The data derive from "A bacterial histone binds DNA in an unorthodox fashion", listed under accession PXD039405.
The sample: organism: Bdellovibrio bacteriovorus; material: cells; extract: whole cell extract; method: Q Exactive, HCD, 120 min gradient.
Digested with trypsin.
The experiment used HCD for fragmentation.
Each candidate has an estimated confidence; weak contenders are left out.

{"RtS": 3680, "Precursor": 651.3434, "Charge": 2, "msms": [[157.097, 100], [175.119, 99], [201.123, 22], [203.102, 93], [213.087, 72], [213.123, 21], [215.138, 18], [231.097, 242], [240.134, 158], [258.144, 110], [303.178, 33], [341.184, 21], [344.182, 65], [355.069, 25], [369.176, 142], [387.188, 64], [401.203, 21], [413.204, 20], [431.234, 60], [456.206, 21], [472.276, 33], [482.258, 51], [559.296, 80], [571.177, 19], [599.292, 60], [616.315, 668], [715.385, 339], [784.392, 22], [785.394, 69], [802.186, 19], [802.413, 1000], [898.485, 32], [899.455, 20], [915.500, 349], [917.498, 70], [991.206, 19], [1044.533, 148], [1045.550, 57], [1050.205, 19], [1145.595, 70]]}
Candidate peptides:
1. GVTELSVGQQQR, 99%
PTMs: none
Mass error: -1.0 ppm
Matched intensity: 90%
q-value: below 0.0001
Protein: Methionine ABC transporter ATP-binding protein (B9G79_13110, A0A1Z3NAD5)
Protein positions: 146-157
Species: Bdellovibrio bacteriovorus
Neutral mass: 1300.672 Da
Order taken from the database: G1-V2
What each peak is: 157.097 = b2, 175.119 = y1, 201.123 = int VT, 203.102 = int TE-CO, 213.087 = int TE-H2O, 231.097 = int TE, 240.134 = b3-H2O, 258.144 = b3, 303.178 = y2, 344.182 = int TEL, 369.176 = b4-H2O, 387.188 = b4, 431.234 = y3, 482.258 = b5-H2O, 559.296 = y4, 599.292 = y5-NH3, 616.315 = y5, 715.385 = y6, 785.394 = y7-NH3, 802.413 = y7, 915.500 = y8, 1044.533 = y9, 1145.595 = y10